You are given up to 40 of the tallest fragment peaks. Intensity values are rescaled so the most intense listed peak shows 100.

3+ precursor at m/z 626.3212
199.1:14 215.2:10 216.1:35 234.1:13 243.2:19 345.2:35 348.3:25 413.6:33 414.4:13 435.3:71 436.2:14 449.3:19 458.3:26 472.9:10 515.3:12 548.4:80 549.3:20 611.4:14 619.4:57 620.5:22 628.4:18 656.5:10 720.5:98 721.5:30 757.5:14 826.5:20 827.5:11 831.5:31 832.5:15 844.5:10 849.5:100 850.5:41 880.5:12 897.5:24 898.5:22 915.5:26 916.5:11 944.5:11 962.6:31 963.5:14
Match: TNELGLESAIETALSNSK
P(correct): 99%
Close rivals: n/a
PTMs: none
Chemical formula: C78H133N21O32
Matched intensity: 88%
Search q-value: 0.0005
Species: Ruminiclostridium cellulolyticum
Observed mass: 1875.942 Da
Interpreted peaks:
199.1 → b2-NH3
216.1 → b2
234.1 → y2
345.2 → b3
348.3 → y3
435.3 → y4
436.2 → y4 M+1
449.3 → b9-H2O++
458.3 → b4
472.9 → y9-H2O++
515.3 → b5
548.4 → y5
549.3 → y5 M+1
611.4 → b6-NH3
619.4 → y6
620.5 → y6 M+1
628.4 → b6
656.5 → b13-H2O++
720.5 → y7
721.5 → y7 M+1
757.5 → b7
826.5 → b8-H2O
831.5 → y16++
844.5 → b8
849.5 → y8
850.5 → y8 M+1
897.5 → b9-H2O
915.5 → b9
916.5 → b9 M+1
944.5 → y9-H2O
962.6 → y9
963.5 → y9 M+1

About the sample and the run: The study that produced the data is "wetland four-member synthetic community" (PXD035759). Recorded for this sample: organism: Ruminiclostridium cellulolyticum + Desulfovibrio vulgaris + Methanospirillum hungatei + Methanosaeta concilii; strain: H10 + Hildenborough + JF-1 + GP6; material: cells (quad-culture cell pellet); medium: modified VM medium with 10 g/L cellulose. Enzyme: trypsin. Fragment spectra were generated by HCD and measured on LTQ Orbitrap Elite. Fragments were measured at unit resolution, so match them within 0.5 m/z.